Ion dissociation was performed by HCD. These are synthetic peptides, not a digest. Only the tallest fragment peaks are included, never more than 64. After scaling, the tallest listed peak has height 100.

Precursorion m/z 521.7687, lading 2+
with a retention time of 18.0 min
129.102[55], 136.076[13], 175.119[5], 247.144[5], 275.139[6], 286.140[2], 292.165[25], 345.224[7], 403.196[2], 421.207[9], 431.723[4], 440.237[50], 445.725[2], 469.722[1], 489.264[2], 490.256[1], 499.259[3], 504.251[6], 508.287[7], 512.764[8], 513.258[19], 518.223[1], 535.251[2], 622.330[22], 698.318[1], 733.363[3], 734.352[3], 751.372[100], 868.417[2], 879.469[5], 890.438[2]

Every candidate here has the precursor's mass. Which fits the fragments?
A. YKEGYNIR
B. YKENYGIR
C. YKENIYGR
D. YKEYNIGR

B.

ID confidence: 99%
Fragment assignments: y1 (175.12), y3 (345.22), y4 (508.29), y5 (622.33), y6 (751.37), y7 (879.47), y7²⁺ (440.24), b2 (292.17), b3 (421.21), b4 (535.25), b5 (698.32), b7 (868.42), y6-H2O (733.36), y6-NH3 (734.35), y7-NH3²⁺ (431.72), b2-NH3 (275.14), b3-H2O (403.20), b4-NH3 (518.22), prec-H2O²⁺ (512.76), prec-NH3²⁺ (513.26), Imm-Y (136.08)